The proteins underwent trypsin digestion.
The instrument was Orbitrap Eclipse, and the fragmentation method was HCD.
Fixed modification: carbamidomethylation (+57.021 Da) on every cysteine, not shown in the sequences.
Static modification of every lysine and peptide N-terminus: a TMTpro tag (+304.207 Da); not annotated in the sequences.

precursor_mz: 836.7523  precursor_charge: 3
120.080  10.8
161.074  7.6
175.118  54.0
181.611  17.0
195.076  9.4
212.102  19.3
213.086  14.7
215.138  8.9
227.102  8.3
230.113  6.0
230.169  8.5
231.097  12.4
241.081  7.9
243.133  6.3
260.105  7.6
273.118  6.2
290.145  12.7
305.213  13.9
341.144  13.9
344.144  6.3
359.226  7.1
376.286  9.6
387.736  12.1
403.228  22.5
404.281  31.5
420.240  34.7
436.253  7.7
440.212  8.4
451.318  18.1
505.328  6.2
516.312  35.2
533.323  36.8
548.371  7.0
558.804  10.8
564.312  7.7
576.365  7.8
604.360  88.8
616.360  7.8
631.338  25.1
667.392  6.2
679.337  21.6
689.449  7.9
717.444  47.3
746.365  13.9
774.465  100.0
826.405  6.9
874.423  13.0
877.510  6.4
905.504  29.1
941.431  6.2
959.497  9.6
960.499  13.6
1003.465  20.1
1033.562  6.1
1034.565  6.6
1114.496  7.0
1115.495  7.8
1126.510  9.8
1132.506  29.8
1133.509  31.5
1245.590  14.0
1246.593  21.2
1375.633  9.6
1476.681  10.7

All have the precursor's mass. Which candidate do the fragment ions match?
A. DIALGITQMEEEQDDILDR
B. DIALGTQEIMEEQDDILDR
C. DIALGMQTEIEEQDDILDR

The answer is DIALGMQTEIEEQDDILDR, option C. A count of matched b and y ions gives 14 for A, 14 for B and 17 for C.

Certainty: 0.99
Fragment assignments: y1 at 175.118 | y2 at 290.145 | y3 at 403.228 | y4 at 516.312 | y5 at 631.338 | y6 at 746.365 | y7 at 874.423 | y8 at 1003.465 | y9 at 1132.506 | y10 at 1245.590 | b1 at 420.240 | b2 at 533.323 | b3 at 604.360 | b4 at 717.444 | b5 at 774.465 | b6 at 905.504 | b7 at 1033.562 | y2-NH3 at 273.118 | y9-H2O at 1114.496 | a2 at 505.328 | a3 at 576.365 | a4 at 689.449 | a6 at 877.510 | int. QT-H2O at 212.102 | int. TE-H2O at 213.086 | int. EI-CO at 215.138 | int. QT at 230.113 | int. TE at 231.097 | int. EI at 243.133 | int. MQ at 260.105 | int. DDI at 344.144 | cleaved tag at 305.213 | b7 isotope at 1034.565 | y9-H2O isotope at 1115.495 | y9 isotope at 1133.509 | y10 isotope at 1246.593